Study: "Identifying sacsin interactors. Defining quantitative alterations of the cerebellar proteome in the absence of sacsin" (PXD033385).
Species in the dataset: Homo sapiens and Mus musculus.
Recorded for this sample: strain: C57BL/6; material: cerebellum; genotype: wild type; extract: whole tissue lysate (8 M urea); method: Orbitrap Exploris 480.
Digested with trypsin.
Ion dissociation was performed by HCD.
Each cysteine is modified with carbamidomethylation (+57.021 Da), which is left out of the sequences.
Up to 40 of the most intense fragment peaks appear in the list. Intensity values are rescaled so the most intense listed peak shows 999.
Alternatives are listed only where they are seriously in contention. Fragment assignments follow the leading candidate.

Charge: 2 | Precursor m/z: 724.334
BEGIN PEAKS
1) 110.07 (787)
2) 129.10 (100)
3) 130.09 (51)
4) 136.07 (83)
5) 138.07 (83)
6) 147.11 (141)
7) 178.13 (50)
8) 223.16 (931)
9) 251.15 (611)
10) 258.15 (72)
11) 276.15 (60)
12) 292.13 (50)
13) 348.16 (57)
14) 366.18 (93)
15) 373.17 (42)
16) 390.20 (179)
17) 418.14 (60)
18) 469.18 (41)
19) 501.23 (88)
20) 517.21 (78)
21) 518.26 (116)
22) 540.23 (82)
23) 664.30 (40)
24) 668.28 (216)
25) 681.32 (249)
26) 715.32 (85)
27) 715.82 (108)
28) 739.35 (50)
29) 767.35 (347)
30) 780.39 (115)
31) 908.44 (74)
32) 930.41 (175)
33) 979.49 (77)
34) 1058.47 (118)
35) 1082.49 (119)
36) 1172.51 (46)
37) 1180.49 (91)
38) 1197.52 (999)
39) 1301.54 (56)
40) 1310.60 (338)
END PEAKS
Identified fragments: 1197.52 -> y10 | 223.16 -> a2 | 110.07 -> immonium H | 251.15 -> b2 | 767.35 -> b7 | 1310.60 -> y11 | 681.32 -> y5 | 668.28 -> b6 | 390.20 -> y3 | 930.41 -> b8 | 147.11 -> y1 | 1082.49 -> y9 | 1058.47 -> b9 | 518.26 -> y4 | 780.39 -> y6 | 715.82 -> precursor-NH3++ | 129.10 -> y1-H2O | 366.18 -> b3 | 1180.49 -> y10-NH3 | 501.23 -> y4-NH3 | 715.32 -> precursor-H2O++ | 136.07 -> immonium Y | 258.15 -> y2-H2O | 276.15 -> y2 | 418.14 -> int(DCAA) | 348.16 -> b3-H2O | 1301.54 -> b11 | 130.09 -> y1-NH3 | 292.13 -> int(YQ) | 739.35 -> a7 | 1172.51 -> b10 | 373.17 -> y3-NH3 | 664.30 -> y5-NH3
Interpretation: HIDCAAVYQNEK, very strong, 99%
Calculated mass: 1446.6562 Da
Share of listed intensity explained: 93%
Cleavages seen: 9 of 11
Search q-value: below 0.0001
From protein: Akr1c20 protein (Akr1c20, Q8VC77)
Protein positions: 48-59
Organism: Mus musculus
Observed mass: 1446.653 Da
Order not fixed by the main ion series: C4-A6